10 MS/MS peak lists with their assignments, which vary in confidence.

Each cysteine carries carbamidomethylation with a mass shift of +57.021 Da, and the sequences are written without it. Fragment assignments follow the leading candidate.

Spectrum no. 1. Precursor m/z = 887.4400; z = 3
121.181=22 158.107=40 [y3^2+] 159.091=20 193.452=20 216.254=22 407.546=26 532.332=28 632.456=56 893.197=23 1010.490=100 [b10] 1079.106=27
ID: SSNVPRGQPSDMVNDHQPSRRPAK
Confidence in the match: 60%
Other contenders: something else (confidence 40%)

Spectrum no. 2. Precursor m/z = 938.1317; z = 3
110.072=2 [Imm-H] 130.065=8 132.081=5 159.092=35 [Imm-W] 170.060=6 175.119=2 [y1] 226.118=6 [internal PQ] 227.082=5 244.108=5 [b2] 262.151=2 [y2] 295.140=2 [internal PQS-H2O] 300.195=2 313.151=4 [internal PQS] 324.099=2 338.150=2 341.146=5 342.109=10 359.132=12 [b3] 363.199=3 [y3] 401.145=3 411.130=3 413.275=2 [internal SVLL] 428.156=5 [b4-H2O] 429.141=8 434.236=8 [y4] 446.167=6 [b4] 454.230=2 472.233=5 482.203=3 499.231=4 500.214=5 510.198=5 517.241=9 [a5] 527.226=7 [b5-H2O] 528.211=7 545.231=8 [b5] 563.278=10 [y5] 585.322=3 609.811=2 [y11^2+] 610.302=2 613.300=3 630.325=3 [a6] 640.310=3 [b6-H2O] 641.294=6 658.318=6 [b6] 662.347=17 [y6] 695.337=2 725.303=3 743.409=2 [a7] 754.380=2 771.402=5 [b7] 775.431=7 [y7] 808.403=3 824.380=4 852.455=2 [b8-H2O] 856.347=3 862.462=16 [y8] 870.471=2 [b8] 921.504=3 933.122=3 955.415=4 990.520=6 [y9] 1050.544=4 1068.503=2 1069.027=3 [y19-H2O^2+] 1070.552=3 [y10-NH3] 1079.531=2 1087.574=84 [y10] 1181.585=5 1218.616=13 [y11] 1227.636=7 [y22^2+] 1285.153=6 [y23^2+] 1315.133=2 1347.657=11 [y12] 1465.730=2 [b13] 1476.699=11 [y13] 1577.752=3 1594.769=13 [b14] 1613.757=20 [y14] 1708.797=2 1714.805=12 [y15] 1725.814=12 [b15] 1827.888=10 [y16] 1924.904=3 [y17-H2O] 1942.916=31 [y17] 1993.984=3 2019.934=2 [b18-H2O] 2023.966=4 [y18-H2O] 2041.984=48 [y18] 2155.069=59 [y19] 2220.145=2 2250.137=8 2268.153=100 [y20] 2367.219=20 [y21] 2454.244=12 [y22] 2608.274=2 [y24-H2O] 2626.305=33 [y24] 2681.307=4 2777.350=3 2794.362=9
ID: WGDSVLLVDLTHEEMPQSIVEATSR
Confidence in the match: 99%
Stretches of unproven order: none

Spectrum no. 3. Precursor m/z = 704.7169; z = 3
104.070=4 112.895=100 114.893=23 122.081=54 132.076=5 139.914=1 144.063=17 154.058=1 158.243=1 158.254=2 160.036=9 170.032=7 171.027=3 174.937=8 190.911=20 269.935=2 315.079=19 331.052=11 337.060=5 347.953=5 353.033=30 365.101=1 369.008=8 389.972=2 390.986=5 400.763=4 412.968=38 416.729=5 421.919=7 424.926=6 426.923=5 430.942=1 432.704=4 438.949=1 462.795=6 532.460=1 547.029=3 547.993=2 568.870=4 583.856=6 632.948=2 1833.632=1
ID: ISLIDIGLVIEYLM[+15.9949]GGAYR
Confidence in the match: 30%
Other contenders: ISLIDIGLVLEYLM[+15.9949]GGAYR (confidence 30%); something else (confidence 40%)
The I/L forms fit the peaks equally well.

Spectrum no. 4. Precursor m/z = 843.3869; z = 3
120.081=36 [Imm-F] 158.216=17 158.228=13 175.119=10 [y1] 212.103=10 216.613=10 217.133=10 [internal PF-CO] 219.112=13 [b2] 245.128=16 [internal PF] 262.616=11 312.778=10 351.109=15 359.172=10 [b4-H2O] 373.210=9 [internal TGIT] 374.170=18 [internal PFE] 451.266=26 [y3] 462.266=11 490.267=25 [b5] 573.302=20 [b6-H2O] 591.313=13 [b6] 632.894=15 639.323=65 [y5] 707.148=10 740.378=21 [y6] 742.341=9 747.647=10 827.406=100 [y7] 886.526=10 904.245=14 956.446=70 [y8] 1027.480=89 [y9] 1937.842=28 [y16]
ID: FATGITPFEFENM[+15.9949]AESTGMYLR
Confidence in the match: 90%
Stretches of unproven order: F1-A2, T3-I5, P7-M13, G18-M19, Y20-L21

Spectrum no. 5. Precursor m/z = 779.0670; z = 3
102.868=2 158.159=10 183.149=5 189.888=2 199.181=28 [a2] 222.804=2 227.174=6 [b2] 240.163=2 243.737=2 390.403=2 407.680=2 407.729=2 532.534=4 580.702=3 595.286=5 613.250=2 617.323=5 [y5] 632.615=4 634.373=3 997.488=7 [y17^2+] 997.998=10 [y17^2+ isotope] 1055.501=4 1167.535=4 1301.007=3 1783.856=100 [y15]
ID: IIDPLPPIDHSEIDYPPFEK
Confidence in the match: 60%
Other contenders: something else (confidence 40%)

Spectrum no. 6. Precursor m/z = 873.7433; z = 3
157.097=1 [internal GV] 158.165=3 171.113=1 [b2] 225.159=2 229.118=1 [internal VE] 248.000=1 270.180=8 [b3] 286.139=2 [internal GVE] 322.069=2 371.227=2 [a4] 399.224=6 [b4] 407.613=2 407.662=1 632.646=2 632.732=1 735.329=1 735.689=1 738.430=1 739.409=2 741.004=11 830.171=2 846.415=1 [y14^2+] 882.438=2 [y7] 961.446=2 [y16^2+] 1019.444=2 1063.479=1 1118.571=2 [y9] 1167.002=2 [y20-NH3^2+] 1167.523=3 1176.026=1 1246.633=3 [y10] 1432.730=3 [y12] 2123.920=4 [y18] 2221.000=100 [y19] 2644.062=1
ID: LGVEPSDDDCVSVQHVCTIVSFR
Confidence in the match: 90%
Stretches of unproven order: L1-G2, S6-D7, C10-V11, S12-V13, H15-V16, C17-R23

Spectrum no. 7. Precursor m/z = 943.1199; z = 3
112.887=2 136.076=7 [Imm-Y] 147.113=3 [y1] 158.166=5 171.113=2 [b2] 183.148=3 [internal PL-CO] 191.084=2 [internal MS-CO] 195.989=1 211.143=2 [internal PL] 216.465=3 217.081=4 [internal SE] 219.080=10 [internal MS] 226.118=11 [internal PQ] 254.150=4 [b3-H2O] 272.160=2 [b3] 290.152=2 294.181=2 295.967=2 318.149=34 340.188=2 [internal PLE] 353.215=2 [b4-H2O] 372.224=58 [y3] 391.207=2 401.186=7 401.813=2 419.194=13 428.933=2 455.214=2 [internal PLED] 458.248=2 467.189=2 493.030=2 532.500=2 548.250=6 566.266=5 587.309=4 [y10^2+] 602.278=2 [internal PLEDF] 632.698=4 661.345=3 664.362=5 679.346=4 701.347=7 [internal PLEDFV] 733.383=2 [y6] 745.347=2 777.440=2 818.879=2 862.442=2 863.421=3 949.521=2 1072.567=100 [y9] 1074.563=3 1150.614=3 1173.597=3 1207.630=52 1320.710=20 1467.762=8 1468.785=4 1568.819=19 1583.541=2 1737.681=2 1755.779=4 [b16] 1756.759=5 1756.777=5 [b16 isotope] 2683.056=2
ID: IGTVSIFHMSDSYSETPLEDFVPQK
Confidence in the match: 90%
Stretches of unproven order: I1-G2, V4-E15, P17-E19, D20-V22, P23-Q24

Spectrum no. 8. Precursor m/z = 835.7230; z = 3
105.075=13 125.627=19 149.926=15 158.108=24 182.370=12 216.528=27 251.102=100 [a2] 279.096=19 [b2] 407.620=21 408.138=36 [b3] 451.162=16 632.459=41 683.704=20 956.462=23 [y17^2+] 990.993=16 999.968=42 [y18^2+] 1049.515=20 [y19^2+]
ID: DYEVSDSAPHLEGLAEFQENVR
Confidence in the match: 60%
Other contenders: something else (confidence 40%)

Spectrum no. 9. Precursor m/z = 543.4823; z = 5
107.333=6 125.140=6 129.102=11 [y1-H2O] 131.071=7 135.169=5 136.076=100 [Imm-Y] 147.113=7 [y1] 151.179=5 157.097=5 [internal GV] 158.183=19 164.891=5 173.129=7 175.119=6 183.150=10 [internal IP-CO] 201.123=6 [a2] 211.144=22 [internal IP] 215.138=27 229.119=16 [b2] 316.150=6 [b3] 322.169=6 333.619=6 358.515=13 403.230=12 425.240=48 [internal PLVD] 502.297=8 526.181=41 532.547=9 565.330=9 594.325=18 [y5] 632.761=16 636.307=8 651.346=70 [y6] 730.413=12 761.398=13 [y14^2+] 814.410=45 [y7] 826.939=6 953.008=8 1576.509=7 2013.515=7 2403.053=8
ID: IDSIPHLNNSTPLVDPSVYGYGVQK
Confidence in the match: 90%
Stretches of unproven order: I1-D2, I4-T11, P12-V18, Y21-Q24

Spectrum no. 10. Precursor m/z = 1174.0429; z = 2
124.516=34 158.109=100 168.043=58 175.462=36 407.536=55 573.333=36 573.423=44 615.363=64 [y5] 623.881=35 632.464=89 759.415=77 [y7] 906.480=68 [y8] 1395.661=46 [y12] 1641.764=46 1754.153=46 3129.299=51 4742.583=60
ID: VYAAATEDMDCLTFGSPVLMR
Confidence in the match: 90%
Stretches of unproven order: V1-M9, D10-T13, G15-S16, P17-R21

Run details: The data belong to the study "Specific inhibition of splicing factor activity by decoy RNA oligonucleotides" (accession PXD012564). Organism(s): Homo sapiens. The digestion used trypsin. Mass spectrometer used: Q Exactive. Peaks come from MaxQuant's processed lists, in which most multiply charged fragments are given as 1+.